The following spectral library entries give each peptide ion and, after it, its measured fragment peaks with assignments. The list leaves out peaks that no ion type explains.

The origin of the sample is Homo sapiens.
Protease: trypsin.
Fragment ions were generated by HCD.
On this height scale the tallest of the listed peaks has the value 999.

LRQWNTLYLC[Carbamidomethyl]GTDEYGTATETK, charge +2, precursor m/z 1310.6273
129.103	165	y1-H2O
130.087	54	y1-NH3
147.113	60	y1
230.151	61	y2-H2O
248.162	441	y2
253.168	63	b2-NH3
270.193	143	b2
359.194	156	y3-H2O
377.204	81	y3
398.247	36	b3
478.251	456	y4
549.291	301	y5
584.331	51	b4
650.339	75	y6
698.378	64	b5
707.360	421	y7
799.420	152	b6
870.425	264	y8
912.508	443	b7
999.466	324	y9
1075.576	383	b8
1114.010	42	b19-NH3²⁺
1114.488	71	y10
1178.023	55	b20-H2O²⁺
1188.668	401	b9
1272.571	143	y12
1273.567	149	y12 iso1
1301.641	391	precursor-H2O²⁺
1302.125	999	precursor-NH3²⁺
1348.695	236	b10
1349.690	249	b10 iso1
1432.591	237	y13
1545.670	145	y14
1621.775	305	b13
1708.717	175	y15
2071.977	65	b17
2072.978	121	b17 iso1
Estimated probability: 99%

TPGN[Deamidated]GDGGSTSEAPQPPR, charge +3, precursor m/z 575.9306
158.094	10	y1-NH3
171.078	46	int ST-H2O
171.114	24	a2
175.120	114	y1
185.117	16	y3²⁺
189.088	21	int ST
198.125	26	int PQ-CO
199.073	99	int SE-H2O
199.109	29	b2
201.089	11	int EA
217.083	64	int SE
226.120	141	int PQ
255.147	27	y2-NH3
270.110	34	int PGN[Deamidated]
272.173	49	y2
288.121	13	int SEA
289.160	13	y5-NH3²⁺
297.673	92	y5²⁺
327.132	20	int PGN[Deamidated]G
351.216	47	y3-H2O
352.200	117	y3-NH3
369.227	456	y3
371.158	26	b4
442.159	65	int PGN[Deamidated]GD
479.274	15	y4-H2O
480.259	28	y4-NH3
497.287	60	y4
525.199	14	b6-H2O
543.208	35	b6
582.222	14	b7-H2O
594.340	999	y5
600.232	17	b7
639.241	68	b8-H2O
657.252	39	b8
665.377	237	y6
726.274	89	b9-H2O
744.282	32	b9
776.413	15	y7-H2O
794.420	91	y7
827.321	49	b10-H2O
845.330	20	b10
881.453	51	y8
914.355	45	b11-H2O
1043.394	20	b12-H2O
1061.413	16	b12
Estimated probability: 99%

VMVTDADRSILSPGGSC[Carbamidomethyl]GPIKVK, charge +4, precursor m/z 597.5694
104.053	100	Imm-M
129.103	239	y1-H2O
130.087	37	y1-NH3
147.113	97	y1
203.122	999	a2
231.117	438	b2
246.183	101	y2
374.279	37	y3
473.264	52	y9²⁺
501.776	39	y10²⁺
550.303	669	y11²⁺
641.437	47	y6
686.699	159	y20³⁺
719.720	191	y21³⁺
801.470	53	y7
870.487	36	y8-H2O
979.013	45	y19²⁺
1002.542	189	y10
1029.539	132	y20²⁺
1099.595	225	y11
1186.617	39	y12
Estimated probability: 99%